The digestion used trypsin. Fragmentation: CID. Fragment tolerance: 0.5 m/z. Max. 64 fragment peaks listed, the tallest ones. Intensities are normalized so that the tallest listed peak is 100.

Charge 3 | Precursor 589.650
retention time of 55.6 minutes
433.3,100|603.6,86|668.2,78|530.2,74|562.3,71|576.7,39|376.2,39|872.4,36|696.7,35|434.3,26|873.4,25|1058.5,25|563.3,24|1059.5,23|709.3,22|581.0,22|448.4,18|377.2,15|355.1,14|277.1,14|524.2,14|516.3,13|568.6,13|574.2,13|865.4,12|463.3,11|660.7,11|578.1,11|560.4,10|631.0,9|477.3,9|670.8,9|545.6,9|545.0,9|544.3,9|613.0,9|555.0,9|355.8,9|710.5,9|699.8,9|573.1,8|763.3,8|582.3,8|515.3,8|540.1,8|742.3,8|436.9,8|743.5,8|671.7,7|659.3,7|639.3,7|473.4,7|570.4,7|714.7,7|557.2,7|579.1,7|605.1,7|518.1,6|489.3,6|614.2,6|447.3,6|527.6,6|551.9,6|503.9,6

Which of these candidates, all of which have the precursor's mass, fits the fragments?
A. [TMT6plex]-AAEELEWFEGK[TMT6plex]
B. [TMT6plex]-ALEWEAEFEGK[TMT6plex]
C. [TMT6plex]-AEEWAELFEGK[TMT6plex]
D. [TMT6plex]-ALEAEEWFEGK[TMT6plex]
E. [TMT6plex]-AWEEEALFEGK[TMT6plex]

Final answer: D, [TMT6plex]-ALEAEEWFEGK[TMT6plex].

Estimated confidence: 0.99
Fragment ions:
  355.1 y4 2+
  376.2 y1
  433.3 y2
  434.3 y2 iso1
  436.9 b6 2+
  448.4 y5 2+
  503.9 y6-H2O 2+
  515.3 a3
  530.2 b7 2+
  544.3 y3-H2O
  562.3 y3
  563.3 y3 iso1
  603.6 b8 2+
  613.0 y8 2+
  668.2 b9 2+
  696.7 b10 2+
  709.3 y4
  710.5 y4 iso1
  872.4 b6
  873.4 b6 iso1
  1058.5 b7